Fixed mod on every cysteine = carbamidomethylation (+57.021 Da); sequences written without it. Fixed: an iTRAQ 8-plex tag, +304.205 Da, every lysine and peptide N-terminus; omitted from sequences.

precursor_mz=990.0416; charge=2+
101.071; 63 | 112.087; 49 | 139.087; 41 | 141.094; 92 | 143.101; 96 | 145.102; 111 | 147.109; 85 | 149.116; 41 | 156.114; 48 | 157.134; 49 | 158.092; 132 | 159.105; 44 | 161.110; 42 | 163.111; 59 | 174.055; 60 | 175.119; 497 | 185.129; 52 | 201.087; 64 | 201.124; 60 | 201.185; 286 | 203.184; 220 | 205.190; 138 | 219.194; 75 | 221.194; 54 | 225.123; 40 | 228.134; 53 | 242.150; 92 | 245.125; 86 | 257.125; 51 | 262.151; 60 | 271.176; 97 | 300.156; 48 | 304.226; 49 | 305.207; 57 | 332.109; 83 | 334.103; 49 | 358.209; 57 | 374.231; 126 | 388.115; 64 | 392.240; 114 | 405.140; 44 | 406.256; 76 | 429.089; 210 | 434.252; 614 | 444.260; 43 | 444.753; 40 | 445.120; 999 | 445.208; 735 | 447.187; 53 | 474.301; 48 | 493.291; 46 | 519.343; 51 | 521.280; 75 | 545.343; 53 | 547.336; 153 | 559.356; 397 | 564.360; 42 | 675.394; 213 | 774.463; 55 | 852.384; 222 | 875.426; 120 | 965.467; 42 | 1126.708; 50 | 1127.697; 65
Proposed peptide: SESEDLQQVIASVLR via the M+1 peak
Conf.: confident, 99%
Formula: C77[13C]7H144N23[15N]O30
Calculated monoisotopic mass: 1977.0685 Da
Share of listed intensity explained: 20%
Bonds covered: 7 of 14
Source protein: Adenomatous polyposis coli protein (Apc, P70478)
Location: 533-547
Neutral mass: 1978.069 Da (M+1 peak)
Stretches of unproven order: S3-D5, Q7-I10, S12-L14
Explained peaks:
m/z 175.119: y1
m/z 474.301: y4
m/z 545.343: y5
m/z 1126.708: y10
m/z 392.240: b1
m/z 521.280: b2
m/z 852.384: b5
m/z 965.467: b6
m/z 158.092: y1-17
m/z 271.176: y2-17
m/z 493.291: a2
m/z 101.071: immonium Q
m/z 112.087: immonium R-17
m/z 305.207: whole tag
m/z 1127.697: y10 isotope

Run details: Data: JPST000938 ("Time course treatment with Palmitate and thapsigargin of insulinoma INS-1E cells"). Source organism: Rattus rattus. Recorded for this sample: material: INS-1E insulinoma cells; strain: INS-1E. The digesting enzyme was trypsin. Measured on LTQ Orbitrap Velos (HCD).